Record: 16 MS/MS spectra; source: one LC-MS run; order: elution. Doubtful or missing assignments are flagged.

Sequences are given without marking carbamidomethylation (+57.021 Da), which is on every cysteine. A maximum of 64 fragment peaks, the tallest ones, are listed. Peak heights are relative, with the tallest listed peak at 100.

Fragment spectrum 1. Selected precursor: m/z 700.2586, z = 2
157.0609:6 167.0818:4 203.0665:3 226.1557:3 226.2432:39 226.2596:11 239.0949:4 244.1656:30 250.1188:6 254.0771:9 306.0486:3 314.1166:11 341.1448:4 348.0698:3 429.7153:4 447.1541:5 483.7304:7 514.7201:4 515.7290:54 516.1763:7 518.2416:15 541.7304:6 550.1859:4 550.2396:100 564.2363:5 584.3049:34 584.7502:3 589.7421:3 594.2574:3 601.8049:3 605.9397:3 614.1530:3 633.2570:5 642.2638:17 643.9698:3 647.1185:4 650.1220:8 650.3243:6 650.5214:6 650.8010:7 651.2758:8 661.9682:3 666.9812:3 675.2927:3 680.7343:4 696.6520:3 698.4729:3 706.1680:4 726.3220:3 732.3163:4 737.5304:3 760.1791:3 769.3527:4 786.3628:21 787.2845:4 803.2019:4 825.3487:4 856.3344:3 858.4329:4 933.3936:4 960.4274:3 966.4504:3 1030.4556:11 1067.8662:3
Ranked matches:
1. DSS(ph)PM(ox)SDPNEPK (firm, 99%)
Peaks accounted for:
mz,ion
203.0665,b2
226.1557,y2-H2O
244.1656,y2
341.1448,internal-PNE
447.1541,internal-PM(ox)SD
483.7304,y9-CH4SO++
515.7290,y9++
516.1763,b5-H3PO4
550.2396,y10-H3PO4++
584.3049,y5
614.1530,b5
651.2758,parent-H3PO4++
786.3628,y7
933.3936,y8
966.4504,y9-CH4SO
1030.4556,y9

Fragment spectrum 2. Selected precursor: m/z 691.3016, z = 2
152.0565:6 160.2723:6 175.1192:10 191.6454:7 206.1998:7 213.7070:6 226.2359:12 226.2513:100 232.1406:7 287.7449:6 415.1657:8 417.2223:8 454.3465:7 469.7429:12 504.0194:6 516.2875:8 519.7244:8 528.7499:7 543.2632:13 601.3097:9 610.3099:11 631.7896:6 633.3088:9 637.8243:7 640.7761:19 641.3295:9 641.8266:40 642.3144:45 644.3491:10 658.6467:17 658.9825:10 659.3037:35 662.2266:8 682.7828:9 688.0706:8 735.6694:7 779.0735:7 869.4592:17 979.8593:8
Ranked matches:
1. TPM(ox)S(ph)PQQVNQR (firm, 99%)
Peaks accounted for:
mz,ion
175.1192,y1
415.1657,b4-H3PO4
417.2223,y3
469.7429,y8-H3PO4++
516.2875,y4
543.2632,y9-H3PO4++
640.7761,y10++
642.3144,parent-H3PO4++
644.3491,y5
659.3037,parent-CH4SO++
682.7828,parent-NH3++
869.4592,y7

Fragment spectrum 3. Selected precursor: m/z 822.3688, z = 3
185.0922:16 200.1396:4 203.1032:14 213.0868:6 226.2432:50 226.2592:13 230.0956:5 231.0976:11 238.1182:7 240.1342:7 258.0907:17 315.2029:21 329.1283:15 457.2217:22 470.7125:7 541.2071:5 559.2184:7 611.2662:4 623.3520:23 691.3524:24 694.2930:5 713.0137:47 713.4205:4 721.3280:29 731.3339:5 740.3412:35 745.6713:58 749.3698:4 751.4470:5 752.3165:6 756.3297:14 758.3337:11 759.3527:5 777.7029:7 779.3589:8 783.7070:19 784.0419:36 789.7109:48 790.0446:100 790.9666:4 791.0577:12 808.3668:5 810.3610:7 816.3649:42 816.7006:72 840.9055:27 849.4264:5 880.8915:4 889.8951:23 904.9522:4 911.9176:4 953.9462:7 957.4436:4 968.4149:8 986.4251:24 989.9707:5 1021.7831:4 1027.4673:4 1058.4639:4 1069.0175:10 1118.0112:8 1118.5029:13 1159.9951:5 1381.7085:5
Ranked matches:
1. ETPCAKPSDPSSTEEKPAAS(ph)PAK (good, 90%)
Peaks accounted for:
mz,ion
185.0922,internal-PS
200.1396,y2-H2O
203.1032,a2
213.0868,b2-H2O
230.0956,internal-PC-CO
231.0976,b2
240.1342,internal-PAA
258.0907,internal-PC
315.2029,y3
329.1283,internal-PCA
457.2217,internal-PCAK
541.2071,b5-H2O
559.2184,b5
623.3520,y7-H3PO4
691.3524,y14-H3PO4++
721.3280,y7
731.3339,y14-H2O++
740.3412,y14++
745.6713,y21+++
751.4470,y8-H3PO4
779.3589,y22+++
789.7109,parent-H3PO4+++
790.0446,parent-H3PO4+++ 13C
816.3649,parent-H2O+++
816.7006,parent-NH3+++
840.9055,y17-H3PO4++
849.4264,y8
880.8915,y17-H2O++
889.8951,y17++
904.9522,y18-H3PO4++
953.9462,y18++
968.4149,b9-H2O
986.4251,b9
1069.0175,y21-H3PO4++
1118.0112,y21++
1159.9951,b22++
1381.7085,y14-H3PO4

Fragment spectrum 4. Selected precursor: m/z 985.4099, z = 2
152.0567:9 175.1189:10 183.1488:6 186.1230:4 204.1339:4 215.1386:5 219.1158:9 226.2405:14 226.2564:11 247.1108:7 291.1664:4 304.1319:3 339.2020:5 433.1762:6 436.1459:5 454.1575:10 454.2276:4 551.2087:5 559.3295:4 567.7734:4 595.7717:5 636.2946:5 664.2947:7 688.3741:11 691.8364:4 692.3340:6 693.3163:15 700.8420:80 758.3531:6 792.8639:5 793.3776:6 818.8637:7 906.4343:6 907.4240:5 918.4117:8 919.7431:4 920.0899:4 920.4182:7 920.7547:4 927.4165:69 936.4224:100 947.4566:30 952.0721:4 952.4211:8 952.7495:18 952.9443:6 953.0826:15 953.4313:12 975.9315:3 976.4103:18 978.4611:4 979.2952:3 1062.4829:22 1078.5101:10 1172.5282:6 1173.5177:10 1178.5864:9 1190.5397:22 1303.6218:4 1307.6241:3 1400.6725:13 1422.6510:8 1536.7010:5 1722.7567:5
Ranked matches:
1. (ac)-GTSS(ph)DPIQDGSDEQQKR (good, 95%)
Peaks accounted for:
mz,ion
175.1189,y1
339.2020,internal-PIQ
454.2276,internal-DPIQ
559.3295,y4
595.7717,y10++
688.3741,y5
691.8364,y12-H2O++
692.3340,y12-NH3++
700.8420,y12++
758.3531,y13++
792.8639,y14-H3PO4++
936.4224,parent-H3PO4++
947.4566,y8
976.4103,parent-H2O++
1062.4829,y9
1172.5282,y10-H2O
1173.5177,y10-NH3
1190.5397,y10
1303.6218,y11
1400.6725,y12
Likely interfering peptide: M(ox)VGENNEVTANVGGGSSSNK (2+, m/z 983.94): b2 247.1108, b3 304.1319, b4 433.1762, y7 636.2946, y8 693.3163, y12 1078.5101

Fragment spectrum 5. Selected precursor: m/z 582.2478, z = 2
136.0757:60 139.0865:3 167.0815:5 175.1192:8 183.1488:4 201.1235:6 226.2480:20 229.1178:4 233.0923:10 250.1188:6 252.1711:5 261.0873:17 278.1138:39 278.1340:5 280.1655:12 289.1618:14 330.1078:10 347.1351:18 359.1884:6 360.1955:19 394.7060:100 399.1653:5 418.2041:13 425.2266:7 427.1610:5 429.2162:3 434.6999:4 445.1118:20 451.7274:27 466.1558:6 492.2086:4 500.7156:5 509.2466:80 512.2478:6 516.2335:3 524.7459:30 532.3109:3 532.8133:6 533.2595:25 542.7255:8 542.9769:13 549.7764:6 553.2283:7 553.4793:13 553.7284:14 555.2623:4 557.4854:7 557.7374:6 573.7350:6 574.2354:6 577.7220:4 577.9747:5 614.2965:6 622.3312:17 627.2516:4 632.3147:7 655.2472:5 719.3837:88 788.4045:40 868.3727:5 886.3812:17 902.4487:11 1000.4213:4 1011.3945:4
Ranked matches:
1. YNS(ph)PIGYNR (firm, 99%)
Peaks accounted for:
mz,ion
136.0757,imm Y
175.1192,y1
250.1188,a2
261.0873,b2-NH3
278.1138,b2
289.1618,y2
347.1351,b3-H3PO4
360.1955,y6++
394.7060,y7-H3PO4++
445.1118,b3
451.7274,y8-H3PO4++
500.7156,y8++
509.2466,y4
533.2595,parent-H3PO4++
573.7350,parent-NH3++
574.2354,parent-NH3++ 13C
614.2965,b6-H3PO4
622.3312,y5
627.2516,a5
655.2472,b5
719.3837,y6
788.4045,y7-H3PO4
868.3727,y7-H2O
886.3812,y7
902.4487,y8-H3PO4
1000.4213,y8

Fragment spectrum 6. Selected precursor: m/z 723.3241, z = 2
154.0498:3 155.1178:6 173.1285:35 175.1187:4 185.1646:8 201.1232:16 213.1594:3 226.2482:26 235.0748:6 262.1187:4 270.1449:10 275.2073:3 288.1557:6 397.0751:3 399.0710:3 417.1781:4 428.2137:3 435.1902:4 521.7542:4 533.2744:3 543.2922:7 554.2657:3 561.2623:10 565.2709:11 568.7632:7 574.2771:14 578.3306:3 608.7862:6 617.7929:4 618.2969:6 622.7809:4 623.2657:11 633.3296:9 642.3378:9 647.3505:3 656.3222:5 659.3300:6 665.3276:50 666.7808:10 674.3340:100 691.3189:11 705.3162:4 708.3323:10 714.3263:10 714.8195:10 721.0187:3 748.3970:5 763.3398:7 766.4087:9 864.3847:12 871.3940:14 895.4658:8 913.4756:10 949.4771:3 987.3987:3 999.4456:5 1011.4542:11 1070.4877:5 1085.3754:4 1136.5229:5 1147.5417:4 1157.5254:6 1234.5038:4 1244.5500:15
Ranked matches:
1. LSSM(ox)FTSSS(ph)FKK (tentative, 45%)
2. LSSM(ox)FTSS(ph)SFKK (speculative, 35%)
3. LSSM(ox)FTS(ph)SSFKK (speculative, 15%)
Peaks accounted for, taking the likeliest candidate:
mz,ion
173.1285,a2
201.1232,b2
235.0748,internal-SM(ox)
270.1449,b3-H2O
275.2073,y2
288.1557,b3
417.1781,b4-H2O
435.1902,b4
574.2771,y10-H3PO4++
578.3306,y5-H3PO4
617.7929,y11-H3PO4++
618.2969,y11-H3PO4++ 13C
623.2657,y10++
666.7808,y11++
674.3340,parent-H3PO4++
691.3189,parent-CH4SO++
763.3398,y6
766.4087,y7-H3PO4
864.3847,y7
913.4756,y8-H3PO4
1011.4542,y8
1147.5417,y10-H3PO4
Likely interfering peptide: SISSAQYFGDQNK (2+, m/z 722.84): y5 561.2623, y6 708.3323, y7 871.3940, y8 999.4456, y9 1070.4877, y10 1157.5254, y11 1244.5500

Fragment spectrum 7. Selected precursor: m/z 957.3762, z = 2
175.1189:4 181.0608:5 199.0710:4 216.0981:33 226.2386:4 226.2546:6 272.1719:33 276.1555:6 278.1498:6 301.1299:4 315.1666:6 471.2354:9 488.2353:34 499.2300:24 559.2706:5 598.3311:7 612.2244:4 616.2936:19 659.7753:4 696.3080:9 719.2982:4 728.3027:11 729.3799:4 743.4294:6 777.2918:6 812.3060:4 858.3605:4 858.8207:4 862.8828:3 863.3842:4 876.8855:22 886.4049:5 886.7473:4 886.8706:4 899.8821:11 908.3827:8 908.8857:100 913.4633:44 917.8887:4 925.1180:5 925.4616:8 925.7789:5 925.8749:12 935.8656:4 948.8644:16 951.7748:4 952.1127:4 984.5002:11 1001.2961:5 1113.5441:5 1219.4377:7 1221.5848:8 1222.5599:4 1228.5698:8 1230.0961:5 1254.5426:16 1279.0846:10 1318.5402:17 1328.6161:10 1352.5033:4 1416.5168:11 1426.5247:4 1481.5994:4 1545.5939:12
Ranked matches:
1. EACS(ph)GTDEAPSLGAPDEK (good, 85%)
2. EACSGT(ph)DEAPSLGAPDEK (speculative, 15%)
Peaks accounted for, taking the likeliest candidate:
mz,ion
276.1555,y2
488.2353,y4
559.2706,y5
616.2936,y6
729.3799,y7
908.3827,parent-H3PO4++
913.4633,y9
948.8644,parent-NH3++
984.5002,y10
1001.2961,b9
1113.5441,y11
1228.5698,y12
1426.5247,b14

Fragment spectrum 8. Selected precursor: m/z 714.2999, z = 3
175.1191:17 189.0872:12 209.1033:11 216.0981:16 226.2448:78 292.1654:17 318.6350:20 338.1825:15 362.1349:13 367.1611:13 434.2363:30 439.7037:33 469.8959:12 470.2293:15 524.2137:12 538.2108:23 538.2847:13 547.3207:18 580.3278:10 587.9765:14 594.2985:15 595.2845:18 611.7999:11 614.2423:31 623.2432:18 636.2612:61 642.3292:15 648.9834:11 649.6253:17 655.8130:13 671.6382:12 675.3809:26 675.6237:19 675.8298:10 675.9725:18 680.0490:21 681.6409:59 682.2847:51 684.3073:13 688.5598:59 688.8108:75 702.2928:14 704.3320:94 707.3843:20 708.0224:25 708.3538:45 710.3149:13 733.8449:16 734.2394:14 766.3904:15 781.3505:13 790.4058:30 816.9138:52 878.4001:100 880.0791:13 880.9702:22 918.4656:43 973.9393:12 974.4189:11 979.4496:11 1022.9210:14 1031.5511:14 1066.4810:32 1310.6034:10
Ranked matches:
1. RRS(ph)SS(ph)PPFSTPADQEYR (tentative, 60%)
2. RRSS(ph)S(ph)PPFSTPADQEYR (speculative, 25%)
3. RRS(ph)S(ph)SPPFSTPADQEYR (speculative, 10%)
Peaks accounted for, taking the likeliest candidate:
mz,ion
175.1191,y1
318.6350,b5-H3PO4++
338.1825,y2
367.1611,b6-H3PO4++
439.7037,y7++
538.2108,b8++
595.2845,y4
623.2432,b10-H2O++
636.2612,b5-H3PO4
681.6409,parent-H3PO4+++
704.3320,y12++
710.3149,y5
734.2394,b5
781.3505,y6
878.4001,y7
979.4496,y8
1066.4810,y9
1310.6034,y11
Likely interfering peptide: DTYKTEQDKLQDQISTAR (3+, m/z 714.02): y4 434.2363, y5 547.3207, y6 675.3809, y7 790.4058, y8 918.4656, y9 1031.5511

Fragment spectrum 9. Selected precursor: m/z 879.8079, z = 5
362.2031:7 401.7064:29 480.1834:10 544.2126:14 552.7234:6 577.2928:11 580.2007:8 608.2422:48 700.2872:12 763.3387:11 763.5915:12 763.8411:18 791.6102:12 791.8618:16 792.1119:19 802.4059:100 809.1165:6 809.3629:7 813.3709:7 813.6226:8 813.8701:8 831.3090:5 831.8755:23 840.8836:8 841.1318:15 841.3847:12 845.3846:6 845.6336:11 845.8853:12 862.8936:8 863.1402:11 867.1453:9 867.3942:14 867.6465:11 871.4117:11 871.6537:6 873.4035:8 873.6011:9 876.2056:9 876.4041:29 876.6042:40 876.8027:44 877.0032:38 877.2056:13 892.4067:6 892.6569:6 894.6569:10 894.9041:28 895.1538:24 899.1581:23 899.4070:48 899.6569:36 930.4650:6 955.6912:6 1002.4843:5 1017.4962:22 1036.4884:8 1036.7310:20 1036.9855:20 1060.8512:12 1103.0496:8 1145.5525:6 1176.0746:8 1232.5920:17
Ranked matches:
1. HDPDDNHQQQPSPSSSSSLFSLHQHQQLSQSQPQSQSQK (good, 90%)
Peaks accounted for:
mz,ion
362.2031,y3
401.7064,y7++
480.1834,b8++
544.2126,b9++
577.2928,y5
580.2007,b5
608.2422,b10++
700.2872,b12++
802.4059,y7
831.3090,b7
876.2056,parent-H2O^5
876.4041,parent-NH3^5
876.6042,parent-NH3^5 13C
876.8027,parent-NH3^5 13C2
877.0032,parent-NH3^5 13C3
930.4650,y8
1002.4843,y17++
1017.4962,y9
1060.8512,y29+++
1145.5525,y10
1176.0746,y20++
1232.5920,y11

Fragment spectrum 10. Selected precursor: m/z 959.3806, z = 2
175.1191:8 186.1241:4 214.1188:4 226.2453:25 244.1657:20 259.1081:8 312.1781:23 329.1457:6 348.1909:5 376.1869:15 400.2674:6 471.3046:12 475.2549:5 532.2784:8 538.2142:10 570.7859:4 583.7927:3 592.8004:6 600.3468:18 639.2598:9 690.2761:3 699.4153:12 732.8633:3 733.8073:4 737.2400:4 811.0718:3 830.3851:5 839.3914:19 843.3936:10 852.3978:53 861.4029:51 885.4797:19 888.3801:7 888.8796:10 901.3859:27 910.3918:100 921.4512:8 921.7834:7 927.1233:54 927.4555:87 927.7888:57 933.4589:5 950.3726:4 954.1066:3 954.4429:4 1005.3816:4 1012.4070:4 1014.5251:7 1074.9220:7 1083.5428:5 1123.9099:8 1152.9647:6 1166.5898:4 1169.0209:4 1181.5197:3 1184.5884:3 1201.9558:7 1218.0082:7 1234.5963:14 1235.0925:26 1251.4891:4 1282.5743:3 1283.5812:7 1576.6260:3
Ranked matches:
1. (pyro)-QELS(ph)DTS(ph)EGEVEARPK (firm, 99%)
Peaks accounted for:
mz,ion
244.1657,y2
400.2674,y3
471.3046,y4
538.2142,b5-H3PO4
592.8004,y11-H3PO4++
600.3468,y5
639.2598,b6-H3PO4
699.4153,y6
733.8073,y13-H3PO4++
737.2400,b6
885.4797,y8
910.3918,parent-H3PO4++
950.3726,parent-H2O++
1014.5251,y9
1083.5428,y10-H3PO4
1181.5197,y10
1184.5884,y11-H3PO4
1282.5743,y11
1576.6260,b14-H3PO4

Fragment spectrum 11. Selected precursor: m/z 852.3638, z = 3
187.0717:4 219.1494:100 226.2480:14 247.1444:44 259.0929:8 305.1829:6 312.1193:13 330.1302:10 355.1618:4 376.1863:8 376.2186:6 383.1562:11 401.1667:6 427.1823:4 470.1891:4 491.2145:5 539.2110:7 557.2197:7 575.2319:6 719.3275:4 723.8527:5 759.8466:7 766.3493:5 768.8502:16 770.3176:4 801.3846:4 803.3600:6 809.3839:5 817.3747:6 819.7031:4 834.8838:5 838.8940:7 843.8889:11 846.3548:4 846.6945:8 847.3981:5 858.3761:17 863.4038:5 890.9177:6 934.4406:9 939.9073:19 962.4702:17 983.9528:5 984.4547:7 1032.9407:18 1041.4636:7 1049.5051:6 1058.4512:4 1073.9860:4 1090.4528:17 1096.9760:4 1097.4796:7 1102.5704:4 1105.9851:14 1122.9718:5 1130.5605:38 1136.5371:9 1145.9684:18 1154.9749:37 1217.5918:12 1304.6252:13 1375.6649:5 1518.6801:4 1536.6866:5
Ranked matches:
1. FVEDGEYGNALEM(ox)GKNS(ph)NQAGTK (good, 90%)
Peaks accounted for:
mz,ion
187.0717,internal-GE
219.1494,a2
247.1444,b2
305.1829,y3
376.1863,b3
376.2186,y4
401.1667,internal-VEDG
491.2145,b4
723.8527,y14-H3PO4++
770.3176,y21+++
801.3846,y8-H3PO4
809.3839,y16-H3PO4++
819.7031,parent-H3PO4+++
846.3548,parent-H2O+++
846.6945,parent-NH3+++
858.3761,y16++
890.9177,y17-H3PO4++
939.9073,y17++
983.9528,y19-H3PO4++
984.4547,y19-H3PO4++ 13C
1032.9407,y19++
1105.9851,y21-H3PO4++
1122.9718,y21-CH4SO++
1154.9749,y21++
1375.6649,y13-H3PO4

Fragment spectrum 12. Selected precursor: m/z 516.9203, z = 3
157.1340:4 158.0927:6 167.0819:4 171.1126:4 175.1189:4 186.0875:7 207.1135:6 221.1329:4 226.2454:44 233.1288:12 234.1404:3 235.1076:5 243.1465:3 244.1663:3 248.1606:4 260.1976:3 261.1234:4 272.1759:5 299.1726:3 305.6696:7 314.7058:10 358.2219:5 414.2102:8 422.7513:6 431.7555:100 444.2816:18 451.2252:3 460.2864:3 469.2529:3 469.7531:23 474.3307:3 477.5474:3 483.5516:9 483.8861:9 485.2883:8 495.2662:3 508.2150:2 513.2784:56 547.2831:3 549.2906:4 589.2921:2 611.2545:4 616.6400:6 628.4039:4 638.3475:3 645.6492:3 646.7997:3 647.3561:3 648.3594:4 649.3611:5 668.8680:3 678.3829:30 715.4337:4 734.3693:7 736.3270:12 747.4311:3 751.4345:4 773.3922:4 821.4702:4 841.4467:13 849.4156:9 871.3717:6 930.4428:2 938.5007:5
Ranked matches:
1. RSTS(ph)VPYYAPSIK (tentative, 50%)
2. RS(ph)TSVPYYAPSIK (speculative, 25%)
3. RST(ph)SVPYYAPSIK (speculative, 20%)
Peaks accounted for, taking the likeliest candidate:
mz,ion
260.1976,y2
305.6696,b6-H3PO4++
414.2102,b4-H3PO4
444.2816,y4
469.7531,y8++
513.2784,b5-H3PO4
611.2545,b5
678.3829,y6
773.3922,b7-H3PO4
841.4467,y7
871.3717,b7
938.5007,y8

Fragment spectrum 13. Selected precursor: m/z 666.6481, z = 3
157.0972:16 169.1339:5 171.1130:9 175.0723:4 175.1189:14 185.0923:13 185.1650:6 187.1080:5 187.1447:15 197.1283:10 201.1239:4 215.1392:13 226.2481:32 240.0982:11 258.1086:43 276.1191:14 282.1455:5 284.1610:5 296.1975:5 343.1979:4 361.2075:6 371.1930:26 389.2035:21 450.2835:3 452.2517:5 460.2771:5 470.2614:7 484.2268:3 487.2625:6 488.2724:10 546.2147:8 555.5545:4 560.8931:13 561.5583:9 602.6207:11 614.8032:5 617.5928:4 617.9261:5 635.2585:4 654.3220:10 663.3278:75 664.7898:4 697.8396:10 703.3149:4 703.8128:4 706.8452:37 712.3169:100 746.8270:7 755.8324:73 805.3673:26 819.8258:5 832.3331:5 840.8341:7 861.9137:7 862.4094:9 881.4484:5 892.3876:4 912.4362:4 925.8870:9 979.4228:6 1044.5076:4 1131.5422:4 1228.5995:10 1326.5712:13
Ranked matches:
1. SSTLVSPPSYSTSSS(ph)FKR (speculative, 35%)
2. SSTLVSPPSYSTSS(ph)SFKR (speculative, 25%)
3. SSTLVSPPSYSTS(ph)SSFKR (speculative, 25%)
4. SSTLVSPPSYST(ph)SSSFKR (speculative, 10%)
Peaks accounted for, taking the likeliest candidate:
mz,ion
157.0972,internal-SP-CO
175.0723,b2
175.1189,y1
185.0923,internal-SP
187.1080,internal-VS
187.1447,internal-TL-CO
197.1283,internal-TL-H2O
215.1392,internal-TL
258.1086,b3-H2O
276.1191,b3
282.1455,internal-SPP
284.1610,internal-VSP
361.2075,a4
371.1930,b4-H2O
389.2035,b4
450.2835,y3
460.2771,a5
470.2614,b5-H2O
488.2724,b5
614.8032,y11-H3PO4++
663.3278,y12-H3PO4++
703.3149,y12-H2O++
703.8128,y12-H2O++ 13C
706.8452,y13-H3PO4++
712.3169,y12++
746.8270,y13-H2O++
755.8324,y13++
805.3673,y14++
861.9137,y15++
862.4094,y15++ 13C
881.4484,y8-H3PO4
892.3876,y7
912.4362,y16++
979.4228,y8
1044.5076,y9-H3PO4
1131.5422,y10-H3PO4
1228.5995,y11-H3PO4
1326.5712,y11

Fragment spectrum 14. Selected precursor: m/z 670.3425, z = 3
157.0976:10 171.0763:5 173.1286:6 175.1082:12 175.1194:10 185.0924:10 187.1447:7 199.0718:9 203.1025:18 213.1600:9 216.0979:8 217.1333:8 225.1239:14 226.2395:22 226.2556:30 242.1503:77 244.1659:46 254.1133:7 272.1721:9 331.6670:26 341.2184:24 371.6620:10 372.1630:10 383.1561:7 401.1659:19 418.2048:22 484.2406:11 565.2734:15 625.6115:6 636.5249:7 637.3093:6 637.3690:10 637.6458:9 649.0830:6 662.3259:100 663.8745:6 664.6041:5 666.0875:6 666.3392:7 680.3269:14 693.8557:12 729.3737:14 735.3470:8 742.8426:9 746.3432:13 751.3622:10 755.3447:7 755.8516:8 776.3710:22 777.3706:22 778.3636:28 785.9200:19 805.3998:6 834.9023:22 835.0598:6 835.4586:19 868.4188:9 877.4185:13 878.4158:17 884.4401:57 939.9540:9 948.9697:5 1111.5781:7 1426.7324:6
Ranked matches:
1. IQVIAFQSSDGKPNS(ph)IPK (good, 85%)
2. anything else (speculative, 15%)
Peaks accounted for:
mz,ion
225.1239,b2-NH3
242.1503,b2
244.1659,y2
254.1133,y4-NH3++
341.2184,b3
637.3690,y6-H3PO4
693.8557,y13-H3PO4++
729.3737,y14-H3PO4++
735.3470,y6
742.8426,y13++
778.3636,y14++
785.9200,y15-H3PO4++
834.9023,y15++
835.4586,y16-H3PO4++
884.4401,y16++
939.9540,y17-NH3++
1111.5781,y11-H3PO4

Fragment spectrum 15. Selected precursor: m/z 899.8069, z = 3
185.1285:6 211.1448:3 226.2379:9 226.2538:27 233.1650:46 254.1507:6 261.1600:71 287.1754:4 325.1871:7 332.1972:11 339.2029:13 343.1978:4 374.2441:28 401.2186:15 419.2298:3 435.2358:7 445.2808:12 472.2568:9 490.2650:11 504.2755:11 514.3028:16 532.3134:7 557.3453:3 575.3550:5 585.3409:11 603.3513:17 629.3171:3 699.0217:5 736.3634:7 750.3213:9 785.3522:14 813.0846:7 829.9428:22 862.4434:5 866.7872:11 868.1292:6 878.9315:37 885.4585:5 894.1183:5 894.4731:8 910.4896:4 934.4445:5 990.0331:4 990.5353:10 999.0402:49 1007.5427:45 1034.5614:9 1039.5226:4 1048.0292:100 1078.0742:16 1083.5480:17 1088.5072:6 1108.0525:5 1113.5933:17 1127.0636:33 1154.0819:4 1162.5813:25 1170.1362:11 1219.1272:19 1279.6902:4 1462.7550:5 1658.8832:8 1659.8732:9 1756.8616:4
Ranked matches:
1. IFLASAPLQPVNS(ph)SGKPPLAGHPYR (good, 85%)
2. IFLASAPLQPVNSS(ph)GKPPLAGHPYR (speculative, 15%)
Peaks accounted for, taking the likeliest candidate:
mz,ion
185.1285,internal-LA
211.1448,internal-PL
233.1650,a2
261.1600,b2
325.1871,internal-QPV
332.1972,internal-FLA
339.2029,internal-PLQ
343.1978,internal-LASA
374.2441,b3
419.2298,internal-FLAS
435.2358,y3
445.2808,b4
504.2755,y9++
514.3028,b5-H2O
532.3134,b5
575.3550,a6
585.3409,b6-H2O
603.3513,b6
629.3171,y5
813.0846,y23+++
829.9428,y16-H3PO4++
878.9315,y16++
885.4585,b17-H2O++
910.4896,y8
934.4445,y17-NH3++
999.0402,y19-H3PO4++
1007.5427,y9
1034.5614,y20-H3PO4++
1039.5226,y19-NH3++
1048.0292,y19++
1078.0742,y21-H3PO4++
1083.5480,y20++
1113.5933,y22-H3PO4++
1127.0636,y21++
1162.5813,y22++
1170.1362,y23-H3PO4++
1219.1272,y23++
1279.6902,y12
1462.7550,y14-H3PO4
1658.8832,y16-H3PO4
1659.8732,y16-H3PO4 13C
1756.8616,y16

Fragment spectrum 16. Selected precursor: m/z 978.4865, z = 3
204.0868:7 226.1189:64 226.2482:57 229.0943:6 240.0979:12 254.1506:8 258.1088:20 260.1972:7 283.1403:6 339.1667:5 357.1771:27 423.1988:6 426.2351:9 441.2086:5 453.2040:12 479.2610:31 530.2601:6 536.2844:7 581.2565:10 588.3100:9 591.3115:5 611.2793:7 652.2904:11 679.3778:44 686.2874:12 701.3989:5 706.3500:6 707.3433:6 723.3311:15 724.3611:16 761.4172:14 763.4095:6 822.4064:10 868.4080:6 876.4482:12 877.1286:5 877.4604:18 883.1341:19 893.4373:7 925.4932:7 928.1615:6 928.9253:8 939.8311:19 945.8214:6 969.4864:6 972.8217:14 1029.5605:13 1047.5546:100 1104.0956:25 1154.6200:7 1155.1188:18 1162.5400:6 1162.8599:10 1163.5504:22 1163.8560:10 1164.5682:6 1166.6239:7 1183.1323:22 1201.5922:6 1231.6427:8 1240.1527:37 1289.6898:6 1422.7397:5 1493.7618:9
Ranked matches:
1. S(ph)TSVNGTLPFSAVVANAAHGPVSSNDILK (tentative, 60%)
2. ST(ph)SVNGTLPFSAVVANAAHGPVSSNDILK (speculative, 15%)
3. STS(ph)VNGTLPFSAVVANAAHGPVSSNDILK (speculative, 10%)
Peaks accounted for, taking the likeliest candidate:
mz,ion
254.1506,internal-GPV
258.1088,b3-H3PO4
260.1972,y2
357.1771,b4-H3PO4
925.4932,y19++
945.8214,parent-H3PO4+++
1029.5605,y10
1047.5546,y21++
1104.0956,y22++
1154.6200,y23++
1166.6239,y11
1183.1323,y24++
1231.6427,y25-NH3++
1240.1527,y25++
1289.6898,y26++
1422.7397,y14
1493.7618,y15

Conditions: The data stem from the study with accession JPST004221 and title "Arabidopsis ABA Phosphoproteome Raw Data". Species of origin: Arabidopsis thaliana. The study tracks how the Arabidopsis phosphoproteome responds to abscisic acid over time in shoots and roots. Two-week-old wild-type Col-0 seedlings were treated with 50 µM ABA for 0, 15, 30 and 90 min, with three independent biological replicates per condition. Proteins were subjected to digestion with trypsin. Which instrument and fragmentation? Q Exactive and HCD.